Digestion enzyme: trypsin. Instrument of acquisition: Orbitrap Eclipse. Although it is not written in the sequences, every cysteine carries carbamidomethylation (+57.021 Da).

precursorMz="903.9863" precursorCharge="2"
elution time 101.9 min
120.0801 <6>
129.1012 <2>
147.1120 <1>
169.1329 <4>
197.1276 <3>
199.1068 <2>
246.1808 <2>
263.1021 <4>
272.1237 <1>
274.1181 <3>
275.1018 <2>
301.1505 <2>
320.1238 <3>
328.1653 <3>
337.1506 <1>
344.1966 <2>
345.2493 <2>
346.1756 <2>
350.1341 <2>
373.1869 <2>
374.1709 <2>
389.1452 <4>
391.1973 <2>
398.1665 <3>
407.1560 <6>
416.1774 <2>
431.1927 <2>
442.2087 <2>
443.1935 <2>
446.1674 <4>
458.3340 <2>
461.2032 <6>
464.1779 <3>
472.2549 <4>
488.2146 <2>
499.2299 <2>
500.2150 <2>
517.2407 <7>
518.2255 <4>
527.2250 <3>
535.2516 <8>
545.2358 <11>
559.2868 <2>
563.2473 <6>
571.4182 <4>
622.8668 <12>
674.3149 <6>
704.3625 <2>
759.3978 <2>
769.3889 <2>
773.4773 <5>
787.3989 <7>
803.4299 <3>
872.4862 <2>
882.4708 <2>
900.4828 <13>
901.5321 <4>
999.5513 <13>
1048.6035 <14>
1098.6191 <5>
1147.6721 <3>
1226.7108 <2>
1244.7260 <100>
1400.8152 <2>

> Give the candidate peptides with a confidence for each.
#1 GSFDGVPVFQSDLLVVK: 99%

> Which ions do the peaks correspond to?
y1 at 147.11, y2 at 246.18, y3 at 345.25, y4 at 458.33, y5 at 571.42, y7 at 773.48, y8 at 901.53, y9 at 1048.60, y10 at 1147.67, y11 at 1244.73, y11 2+ at 622.87, y13 at 1400.82, b4 at 407.16, b5 at 464.18, b6 at 563.25, y1-H2O at 129.10, y11-H2O at 1226.71, b3-H2O at 274.12, b4-H2O at 389.15, b5-H2O at 446.17, b6-H2O at 545.24, a6 at 535.25, internal VP-CO at 169.13, internal VP at 197.13, internal FD at 263.10, internal DGV at 272.12, internal FDG at 320.12, internal PVF at 344.20, internal SFD at 350.13, internal PVFQ at 472.25, internal PVFQS at 559.29, internal PVFQSD at 674.31, imm F at 120.08

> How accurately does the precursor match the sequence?
The mass error is +0.9 ppm, as the calculated m/z is 903.9855.